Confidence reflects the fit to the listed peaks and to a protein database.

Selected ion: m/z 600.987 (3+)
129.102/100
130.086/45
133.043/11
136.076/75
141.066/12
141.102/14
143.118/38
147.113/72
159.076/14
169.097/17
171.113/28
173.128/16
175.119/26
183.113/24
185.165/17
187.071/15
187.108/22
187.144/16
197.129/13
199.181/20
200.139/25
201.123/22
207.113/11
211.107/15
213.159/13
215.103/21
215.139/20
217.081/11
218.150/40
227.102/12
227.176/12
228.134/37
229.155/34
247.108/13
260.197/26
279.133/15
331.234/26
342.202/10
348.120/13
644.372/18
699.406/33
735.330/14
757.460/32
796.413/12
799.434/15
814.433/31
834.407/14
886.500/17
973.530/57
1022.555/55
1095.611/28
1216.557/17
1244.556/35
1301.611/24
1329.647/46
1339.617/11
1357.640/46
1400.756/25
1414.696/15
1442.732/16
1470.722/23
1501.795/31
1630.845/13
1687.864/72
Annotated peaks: 147.113 y1 | 218.150 y2 | 331.234 y3 | 1630.845 y14 | 171.113 b1 | 228.134 b2 | 1244.556 b10 | 1357.640 b11 | 1470.722 b12 | 129.102 y1-H2O | 130.086 y1-NH3 | 201.123 y2-NH3 | 1339.617 b11-H2O | 143.118 a1 | 200.139 a2 | 1216.557 a10 | 1329.647 a11 | 1442.732 a12 | 136.076 imm Y
Interpretation: (cam)-LGETYKDHENIIIAK (70%)
Precursor neutral mass: 1799.939 Da

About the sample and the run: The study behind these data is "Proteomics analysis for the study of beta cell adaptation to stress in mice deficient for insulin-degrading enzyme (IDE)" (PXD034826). Organism of origin: Mus musculus. Sample conditions: strain: NOD; material: pancreatic islets. The digestion used trypsin. Mass spectrometer: timsTOF. These are deconvoluted peaks, so an ion of higher charge, the precursor included, can appear at its 1+ m/z.